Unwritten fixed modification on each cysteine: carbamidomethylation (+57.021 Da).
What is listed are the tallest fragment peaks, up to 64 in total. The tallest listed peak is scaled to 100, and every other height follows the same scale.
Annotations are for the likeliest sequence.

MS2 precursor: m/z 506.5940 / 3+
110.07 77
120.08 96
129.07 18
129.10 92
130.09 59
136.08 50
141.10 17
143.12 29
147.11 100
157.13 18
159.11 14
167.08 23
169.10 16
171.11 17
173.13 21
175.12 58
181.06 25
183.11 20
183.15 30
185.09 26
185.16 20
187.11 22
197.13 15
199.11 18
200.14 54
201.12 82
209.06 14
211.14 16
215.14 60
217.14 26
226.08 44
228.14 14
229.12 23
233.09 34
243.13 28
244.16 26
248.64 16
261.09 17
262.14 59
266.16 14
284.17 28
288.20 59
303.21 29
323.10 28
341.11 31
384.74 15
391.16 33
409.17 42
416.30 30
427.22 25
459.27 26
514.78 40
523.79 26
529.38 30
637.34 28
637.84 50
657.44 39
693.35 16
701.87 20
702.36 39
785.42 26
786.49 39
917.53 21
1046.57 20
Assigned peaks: {"147.11": "y1 +K", "303.21": "y2 +R", "416.30": "y3 +I", "529.38": "y4 +L", "657.44": "y5 +Q", "786.49": "y6 +E", "917.53": "y7 +M", "459.27": "y7 2+", "1046.57": "y8 +E", "523.79": "y8 2+", "637.84": "y10 2+ +DI", "129.10": "y1-H2O", "130.09": "y1-NH3", "200.14": "y3-NH3 2+", "384.74": "y6-H2O 2+", "514.78": "y8-H2O 2+", "226.08": "b2-H2O", "341.11": "b3-H2O"}
Peptide matches:
#1 ENDIEMEQLIRK (99%)
Elemental formula: C63H108N18O23S
Theoretical neutral mass: 1516.7555 Da
Intensity explained: 35%
Protein: Enoyl-CoA Hydratase (ech-8, O17761)
Residues: 318-329
Species: Caenorhabditis elegans
Precursor neutral mass: 1516.760 Da

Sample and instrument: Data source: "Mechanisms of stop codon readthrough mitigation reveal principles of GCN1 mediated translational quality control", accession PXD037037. The study's record names Caenorhabditis elegans and Homo sapiens. Peptides were generated by digestion with trypsin. Setup: Q Exactive HF, HCD.